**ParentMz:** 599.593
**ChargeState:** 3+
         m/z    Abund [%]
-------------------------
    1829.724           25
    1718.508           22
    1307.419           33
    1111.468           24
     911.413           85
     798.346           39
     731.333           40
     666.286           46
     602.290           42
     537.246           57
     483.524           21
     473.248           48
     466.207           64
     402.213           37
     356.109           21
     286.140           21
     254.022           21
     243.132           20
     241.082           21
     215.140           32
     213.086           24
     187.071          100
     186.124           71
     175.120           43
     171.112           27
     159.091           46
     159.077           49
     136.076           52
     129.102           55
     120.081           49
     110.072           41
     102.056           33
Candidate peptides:
#1 EEDVWETLEEAGM[Oxidation]SR, probability 90%
Formula: C74H113N19O31S; Calculated mass: 1795.7571 Da; Matched intensity: 35%; Bond coverage: 4 of 14; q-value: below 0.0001; Protein: DNA-directed RNA polymerase subunit beta (rpoB, P37870); Residues: 997-1011; Protein's organism: Bacillus subtilis; Measured neutral mass: 1795.757 Da
Matched peaks: y4 (466.21); y5 (537.25); y5-64 (473.25); y6 (666.29); Imm-W (159.09); y1 (175.12); y6-64 (602.29); y7-64 (731.33); a1 (102.06); b2-18 (241.08); b3-18 (356.11)

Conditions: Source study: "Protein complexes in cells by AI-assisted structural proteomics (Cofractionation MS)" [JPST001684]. The sample was taken from Bacillus subtilis subsp. subtilis str. 168. Experimental condition: strain: 168. Protein digestion was performed with trypsin. What were the spectra measured on? Q Exactive.